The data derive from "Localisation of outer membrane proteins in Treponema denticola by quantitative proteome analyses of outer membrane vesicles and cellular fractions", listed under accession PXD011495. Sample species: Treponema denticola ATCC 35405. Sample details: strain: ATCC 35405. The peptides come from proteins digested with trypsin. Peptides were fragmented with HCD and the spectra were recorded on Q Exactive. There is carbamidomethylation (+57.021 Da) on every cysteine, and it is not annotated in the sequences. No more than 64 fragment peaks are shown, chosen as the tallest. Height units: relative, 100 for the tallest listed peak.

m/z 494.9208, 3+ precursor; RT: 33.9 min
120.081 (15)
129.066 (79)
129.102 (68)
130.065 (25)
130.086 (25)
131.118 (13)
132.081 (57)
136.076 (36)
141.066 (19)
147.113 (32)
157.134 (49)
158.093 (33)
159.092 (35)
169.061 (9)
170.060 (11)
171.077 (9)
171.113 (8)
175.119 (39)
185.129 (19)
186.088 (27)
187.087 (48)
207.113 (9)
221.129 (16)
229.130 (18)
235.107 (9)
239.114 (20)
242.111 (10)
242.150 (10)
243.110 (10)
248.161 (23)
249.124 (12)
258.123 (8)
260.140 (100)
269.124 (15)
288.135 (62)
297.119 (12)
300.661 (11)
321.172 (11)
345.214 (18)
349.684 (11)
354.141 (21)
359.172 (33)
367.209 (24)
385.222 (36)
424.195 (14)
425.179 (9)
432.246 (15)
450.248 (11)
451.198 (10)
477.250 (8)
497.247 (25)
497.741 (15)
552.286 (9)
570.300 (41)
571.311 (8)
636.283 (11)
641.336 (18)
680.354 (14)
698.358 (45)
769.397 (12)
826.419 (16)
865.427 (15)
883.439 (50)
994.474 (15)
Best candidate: TWALQGGAGAGQHTK
Match probability: 99%
Modified residues: none
Theoretical neutral mass: 1481.7375 Da
Precursor error: +2.1 ppm
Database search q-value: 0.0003
Protein: 3-hydroxyacid dehydrogenase family protein (TDE_1000, Q73P00)
Position in protein: 161-175
Residues the ladder does not order: T1-W2, L4-Q5, G11-Q12
Ion assignments: {"260.140": "a(2)", "129.066": "int(GA)", "129.102": "y(1)-H2O", "288.135": "b(2)", "883.439": "y(10)", "157.134": "int(AL-CO)", "698.358": "y(7)", "570.300": "y(5)", "385.222": "y(3)", "159.092": "Imm-W", "158.093": "int(QG-CO)", "359.172": "b(3)", "147.113": "y(1)", "186.088": "int(QG)", "497.247": "y(11)-H2O²⁺", "130.086": "y(1)-NH3", "367.209": "y(3)-H2O", "248.161": "y(2)", "239.114": "int(HT)", "185.129": "int(AL)", "641.336": "y(6)", "826.419": "y(9)", "865.427": "y(10)-H2O", "497.741": "y(11)-NH3²⁺", "994.474": "y(11)-NH3", "680.354": "y(7)-H2O", "424.195": "int(GQHT)", "769.397": "y(8)", "321.172": "y(6)²⁺", "349.684": "y(7)²⁺", "242.150": "int(LQ)", "243.110": "int(QGG)", "552.286": "y(5)-H2O", "258.123": "int(WA)"}